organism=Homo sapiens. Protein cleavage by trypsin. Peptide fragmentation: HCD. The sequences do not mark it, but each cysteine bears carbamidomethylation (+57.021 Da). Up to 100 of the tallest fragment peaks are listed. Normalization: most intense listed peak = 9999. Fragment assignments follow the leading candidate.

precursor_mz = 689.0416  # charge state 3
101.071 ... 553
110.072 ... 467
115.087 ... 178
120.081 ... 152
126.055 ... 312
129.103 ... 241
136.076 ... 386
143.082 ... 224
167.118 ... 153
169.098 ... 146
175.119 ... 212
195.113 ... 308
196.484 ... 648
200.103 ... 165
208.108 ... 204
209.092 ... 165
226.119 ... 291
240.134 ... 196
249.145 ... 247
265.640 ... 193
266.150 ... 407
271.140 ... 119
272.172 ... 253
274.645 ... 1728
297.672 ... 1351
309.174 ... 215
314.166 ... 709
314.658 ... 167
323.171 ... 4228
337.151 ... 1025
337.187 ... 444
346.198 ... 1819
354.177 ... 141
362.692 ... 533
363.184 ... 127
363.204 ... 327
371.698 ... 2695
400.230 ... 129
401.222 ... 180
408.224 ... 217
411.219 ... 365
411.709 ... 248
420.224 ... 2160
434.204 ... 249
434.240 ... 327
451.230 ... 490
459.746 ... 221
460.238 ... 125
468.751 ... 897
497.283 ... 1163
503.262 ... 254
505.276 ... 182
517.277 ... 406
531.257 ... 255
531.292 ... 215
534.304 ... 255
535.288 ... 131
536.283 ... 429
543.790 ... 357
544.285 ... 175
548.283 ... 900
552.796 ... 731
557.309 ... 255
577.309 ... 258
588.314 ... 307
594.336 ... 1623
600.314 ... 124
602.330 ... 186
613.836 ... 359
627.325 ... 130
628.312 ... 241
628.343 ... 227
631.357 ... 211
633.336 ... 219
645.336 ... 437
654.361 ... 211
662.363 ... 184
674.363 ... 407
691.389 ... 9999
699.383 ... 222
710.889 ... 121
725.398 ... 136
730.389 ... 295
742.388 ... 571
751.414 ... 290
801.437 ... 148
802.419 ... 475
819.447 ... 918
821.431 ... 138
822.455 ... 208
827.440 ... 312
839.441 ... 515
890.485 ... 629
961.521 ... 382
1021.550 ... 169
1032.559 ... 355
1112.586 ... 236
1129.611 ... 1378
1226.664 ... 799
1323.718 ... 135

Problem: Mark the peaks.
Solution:
a1	101.071
int AA-28	115.087
int AA	143.082
int PP-28	167.118
int PA	169.098
y1	175.119
int PP	195.113
int AQ	200.103
b2-18	208.108
b2-17	209.092
b2	226.119
int PAA	240.134
y5^2	249.145
int PPA	266.150
int AAQ	271.140
y2	272.172
y6^2	297.672
int PQP	323.171
b3-17	337.151
int PPAA	337.187
y7^2	346.198
b3	354.177
int PPPA	363.204
y4	400.230
int PPAAA	408.224
int PQPP	420.224
b4-17	434.204
int PPPAA	434.240
b4	451.230
y5	497.283
int PPPAAA	505.276
int PQPPP	517.277
b5-17	531.257
int PPPPAA	531.292
int PPAAAQ	536.283
b5	548.283
int PPPPPA	557.309
y6-17	577.309
y6	594.336
y13^2	613.836
b6-18	627.325
b6-17	628.312
b6	645.336
y14^2	662.363
y7-17	674.363
y7	691.389
y15^2	710.889
b7	742.388
y8-17	802.419
y8	819.447
b8-18	821.431
b8	839.441
y9	890.485
y10	961.521
y11	1032.559
y12-17	1112.586
y12	1129.611
y13	1226.664
y14	1323.718

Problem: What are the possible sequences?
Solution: QPQPPPPPPPAAAQPPPGAPR
Match confidence: 0.98

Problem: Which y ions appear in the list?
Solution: y1, y2, y4, y5, y6, y7, y8, y9, y10, y11, y12, y13, y14 and y15.

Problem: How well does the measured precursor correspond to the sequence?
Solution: The theoretical value, m/z 689.0374, yields a relative error of +6.0 ppm.

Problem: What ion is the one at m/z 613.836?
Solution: m/z 613.836 = y13^2; the last 13 residues (PPAAAQPPPGAPR), charge 2+.